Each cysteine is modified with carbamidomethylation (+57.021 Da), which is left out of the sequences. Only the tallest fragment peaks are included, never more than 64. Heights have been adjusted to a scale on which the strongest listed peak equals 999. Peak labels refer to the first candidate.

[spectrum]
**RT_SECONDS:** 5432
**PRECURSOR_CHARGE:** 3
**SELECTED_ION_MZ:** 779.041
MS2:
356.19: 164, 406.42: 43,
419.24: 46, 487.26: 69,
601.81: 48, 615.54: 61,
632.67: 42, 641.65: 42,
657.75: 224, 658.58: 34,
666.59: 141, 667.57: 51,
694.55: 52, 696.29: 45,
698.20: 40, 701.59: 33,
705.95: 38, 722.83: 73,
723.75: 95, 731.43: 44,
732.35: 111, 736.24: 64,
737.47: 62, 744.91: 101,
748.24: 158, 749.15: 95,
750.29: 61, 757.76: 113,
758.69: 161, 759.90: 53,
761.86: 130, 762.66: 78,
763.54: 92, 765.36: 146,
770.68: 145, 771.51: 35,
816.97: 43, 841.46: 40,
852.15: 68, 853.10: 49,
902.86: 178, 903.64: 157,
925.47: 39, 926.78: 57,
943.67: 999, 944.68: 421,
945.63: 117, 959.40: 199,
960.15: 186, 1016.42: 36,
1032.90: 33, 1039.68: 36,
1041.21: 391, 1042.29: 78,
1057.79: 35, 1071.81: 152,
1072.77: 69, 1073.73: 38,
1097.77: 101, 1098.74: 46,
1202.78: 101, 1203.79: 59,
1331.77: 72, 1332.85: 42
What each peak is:
b3: 419.24
y14++: 748.24
b7: 841.46
y16++: 852.15
y17++: 902.86
y18++: 959.40
y10: 1016.42
Ranked matches:
1. (+43.01)-VLYITAHPHDEATSYSMATGK: 35%
Neutral mass: 2334.101 Da

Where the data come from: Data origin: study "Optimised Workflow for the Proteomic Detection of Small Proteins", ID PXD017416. The sample was sourced from Bacillus subtilis subsp. subtilis str. 168. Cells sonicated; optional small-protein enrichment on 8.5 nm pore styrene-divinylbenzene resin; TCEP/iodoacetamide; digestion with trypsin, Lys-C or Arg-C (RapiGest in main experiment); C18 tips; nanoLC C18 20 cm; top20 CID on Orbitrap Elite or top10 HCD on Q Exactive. The sample: strain: 168 trp+; material: cells; extract: Lys-C digest; method: LTQ Orbitrap Elite, CID. Protease: trypsin. Ions fragmented via CID. MS2 resolution: low (0.5 m/z tolerance).